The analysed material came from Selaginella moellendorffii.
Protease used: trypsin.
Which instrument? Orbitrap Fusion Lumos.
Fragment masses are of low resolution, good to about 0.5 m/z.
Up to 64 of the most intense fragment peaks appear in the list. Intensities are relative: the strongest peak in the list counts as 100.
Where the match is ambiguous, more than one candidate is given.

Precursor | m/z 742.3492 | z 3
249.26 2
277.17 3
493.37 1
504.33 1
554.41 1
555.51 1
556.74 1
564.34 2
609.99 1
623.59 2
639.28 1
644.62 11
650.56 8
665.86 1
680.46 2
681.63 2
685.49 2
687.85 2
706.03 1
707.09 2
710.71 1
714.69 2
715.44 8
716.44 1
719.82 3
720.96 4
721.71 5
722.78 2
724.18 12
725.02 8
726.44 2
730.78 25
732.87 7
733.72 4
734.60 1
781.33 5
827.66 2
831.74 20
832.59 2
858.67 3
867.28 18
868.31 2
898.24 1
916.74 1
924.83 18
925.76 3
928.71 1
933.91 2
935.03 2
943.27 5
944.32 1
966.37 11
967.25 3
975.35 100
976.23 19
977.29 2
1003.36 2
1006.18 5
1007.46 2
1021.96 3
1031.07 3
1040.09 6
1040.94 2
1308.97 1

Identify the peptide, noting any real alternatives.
{"FETDATNGTAHFLEHM[+15.9949]IFK": "99%"}

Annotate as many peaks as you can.
975.35 y17++; 831.74 y14++; 924.83 y16++; 867.28 y15++; 724.18 y12++; 650.56 y17+++; 249.26 a2

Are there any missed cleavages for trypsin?
No, none.

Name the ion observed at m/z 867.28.
That's y15++ at m/z 867.28, in other words the last 15 residues (ATNGTAHFLEHMIFK), charge 2+.